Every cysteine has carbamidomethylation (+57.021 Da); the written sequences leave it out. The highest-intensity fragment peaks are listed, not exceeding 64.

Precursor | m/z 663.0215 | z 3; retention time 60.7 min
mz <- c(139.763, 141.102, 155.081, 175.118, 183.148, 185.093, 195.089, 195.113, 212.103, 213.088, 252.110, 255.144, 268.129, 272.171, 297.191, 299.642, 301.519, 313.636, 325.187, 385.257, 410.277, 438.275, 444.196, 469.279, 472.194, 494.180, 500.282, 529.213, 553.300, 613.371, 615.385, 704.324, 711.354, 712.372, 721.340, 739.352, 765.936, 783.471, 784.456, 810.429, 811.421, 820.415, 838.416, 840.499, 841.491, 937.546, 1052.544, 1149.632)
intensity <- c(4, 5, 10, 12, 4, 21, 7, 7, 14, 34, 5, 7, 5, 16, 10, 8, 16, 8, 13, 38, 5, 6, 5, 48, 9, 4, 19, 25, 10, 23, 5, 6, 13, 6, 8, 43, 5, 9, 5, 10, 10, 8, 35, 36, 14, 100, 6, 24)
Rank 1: GHGGYGPLVPDPGGLLDLPR
Assignment confidence: 0.99
PTMs: none
Cleavages seen: 15 of 19
Precursor neutral mass: 1986.043 Da
Ion assignments: 175.12 (y1), 272.17 (y2), 385.26 (y3), 500.28 (y4), 613.37 (y5), 783.47 (y7), 840.50 (y8), 937.55 (y9), 469.28 (y9++), 1149.63 (y11), 195.09 (b2), 252.11 (b3), 472.19 (b5), 529.21 (b6), 313.64 (b7++), 739.35 (b8), 838.42 (b9), 255.14 (y2-NH3), 721.34 (b8-H2O), 820.42 (b9-H2O), 444.20 (a5), 711.35 (a8), 810.43 (a9), 155.08 (internal GP), 185.09 (internal PD-CO), 212.10 (internal PGG), 213.09 (internal PD), 325.19 (internal PGGL), 438.28 (internal PGGLL), 553.30 (internal PGGLLD)

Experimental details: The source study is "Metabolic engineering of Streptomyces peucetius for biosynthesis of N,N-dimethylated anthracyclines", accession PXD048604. The sample was sourced from Streptomyces peucetius subsp. caesius. Enzyme used for proteolysis: trypsin. Mass spectrometer Q Exactive HF, fragmentation HCD.